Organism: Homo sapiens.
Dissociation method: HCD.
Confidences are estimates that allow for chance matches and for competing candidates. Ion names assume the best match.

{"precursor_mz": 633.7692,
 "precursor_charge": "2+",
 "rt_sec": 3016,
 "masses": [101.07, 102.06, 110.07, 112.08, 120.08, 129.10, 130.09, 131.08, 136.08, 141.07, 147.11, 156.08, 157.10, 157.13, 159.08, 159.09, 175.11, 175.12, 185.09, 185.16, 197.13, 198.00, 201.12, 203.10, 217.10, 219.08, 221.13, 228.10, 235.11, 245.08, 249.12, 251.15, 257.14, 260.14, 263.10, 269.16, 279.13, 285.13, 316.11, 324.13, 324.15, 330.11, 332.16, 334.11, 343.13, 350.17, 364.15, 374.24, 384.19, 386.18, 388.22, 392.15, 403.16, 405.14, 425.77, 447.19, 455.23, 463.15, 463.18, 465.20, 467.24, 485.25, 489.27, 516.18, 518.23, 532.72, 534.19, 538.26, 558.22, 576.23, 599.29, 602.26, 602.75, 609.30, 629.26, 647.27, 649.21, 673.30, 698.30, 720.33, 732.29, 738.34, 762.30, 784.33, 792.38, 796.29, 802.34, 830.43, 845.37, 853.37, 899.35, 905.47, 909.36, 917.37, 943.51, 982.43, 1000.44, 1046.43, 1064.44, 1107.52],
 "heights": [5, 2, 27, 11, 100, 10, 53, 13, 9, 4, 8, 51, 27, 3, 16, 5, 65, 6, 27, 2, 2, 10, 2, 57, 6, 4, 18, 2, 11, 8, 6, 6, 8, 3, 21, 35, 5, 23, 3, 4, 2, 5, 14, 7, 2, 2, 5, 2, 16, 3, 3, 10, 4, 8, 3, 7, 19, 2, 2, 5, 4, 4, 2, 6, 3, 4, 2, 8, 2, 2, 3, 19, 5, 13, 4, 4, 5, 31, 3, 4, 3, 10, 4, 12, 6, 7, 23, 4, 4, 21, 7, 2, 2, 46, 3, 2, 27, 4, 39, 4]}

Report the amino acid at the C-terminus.
Histidine, symbol H.

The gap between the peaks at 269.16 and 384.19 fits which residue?
Measured gap 115.03 versus residue mass 115.03: a match to aspartate (D).

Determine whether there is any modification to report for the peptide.
Yes, modified as follows: oxidation on M7.

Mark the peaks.
156.08  y1+
269.16  y2+
384.19  y3+
455.23  y4+
602.26  y5+
673.30  y6+
802.34  y7+
917.37  y8+
1064.44  y9+
532.72  y9++
203.10  b2+
350.17  b3+
465.20  b4+
251.15  y2-H2O+
538.26  y5-CH4SO+
609.30  y6-CH4SO+
738.34  y7-CH4SO+
784.33  y7-H2O+
853.37  y8-CH4SO+
899.35  y8-H2O+
1000.44  y9-CH4SO+
1046.43  y9-H2O+
185.09  b2-H2O+
332.16  b3-H2O+
447.19  b4-H2O+
576.23  b5-H2O+
647.27  b6-H2O+
175.11  a2+
219.08  internal AM[Oxidation]
221.13  internal TF-CO
235.11  internal FD-CO
245.08  internal DE
249.12  internal TF
263.10  internal FD
316.11  internal DEA
334.11  internal M[Oxidation]AD
364.15  internal TFD
392.15  internal FDE
405.14  internal AM[Oxidation]AD
463.15  internal DEAM[Oxidation]
463.18  internal FDEA
102.06  Imm-E
110.07  Imm-H
120.08  Imm-F

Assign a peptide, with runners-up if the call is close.
TTFDEAM[Oxidation]ADLH [0.99]

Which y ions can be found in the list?
y1, y2, y3, y4, y5, y6, y7, y8 and y9.

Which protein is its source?
14-3-3 protein sigma (SFN, P31947), residues 196 to 206.

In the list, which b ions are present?
b2, b3 and b4.

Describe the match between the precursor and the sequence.
With a calculated m/z of 633.7690, the error comes to +0.3 ppm.